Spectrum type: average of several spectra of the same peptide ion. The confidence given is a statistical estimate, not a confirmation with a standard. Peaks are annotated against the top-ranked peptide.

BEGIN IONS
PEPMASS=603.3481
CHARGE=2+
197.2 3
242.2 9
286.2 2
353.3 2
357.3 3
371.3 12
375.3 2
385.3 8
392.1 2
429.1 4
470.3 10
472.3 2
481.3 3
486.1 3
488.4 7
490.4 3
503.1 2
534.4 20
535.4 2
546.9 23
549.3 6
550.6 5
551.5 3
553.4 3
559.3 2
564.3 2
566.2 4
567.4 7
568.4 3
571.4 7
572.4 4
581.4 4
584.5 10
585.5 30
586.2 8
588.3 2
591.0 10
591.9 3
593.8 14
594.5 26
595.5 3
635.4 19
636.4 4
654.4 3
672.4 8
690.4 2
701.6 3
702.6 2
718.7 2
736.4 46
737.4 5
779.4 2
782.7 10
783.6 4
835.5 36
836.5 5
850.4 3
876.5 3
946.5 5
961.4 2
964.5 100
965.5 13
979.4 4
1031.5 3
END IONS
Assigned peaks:
y4: 534.4
y5: 635.4
y6: 736.4
y7: 835.5
y8: 964.5
y9(2+): 546.9
b2: 242.2
b3: 371.3
b4: 470.3
b5: 571.4
b6: 672.4
b7(2+): 385.3
b9: 1031.5
y8-H2O: 946.5
b3-H2O: 353.3
b5-H2O: 553.4
b6-H2O: 654.4
precursor-H2O(2+): 594.5
y4 13C: 535.4
y5 13C: 636.4
y6 13C: 737.4
y7 13C: 836.5
y8 13C: 965.5
Likeliest peptide: IKEVTTPYVR
Confidence: 0.99
Molecular formula: C55H92N14O16; Share of listed intensity explained: 66%; Bond coverage: 8 of 9

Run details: Sample source (organism): Rattus norvegicus. Precursors were fragmented using CID. Fragment m/z values are accurate only to about 0.5.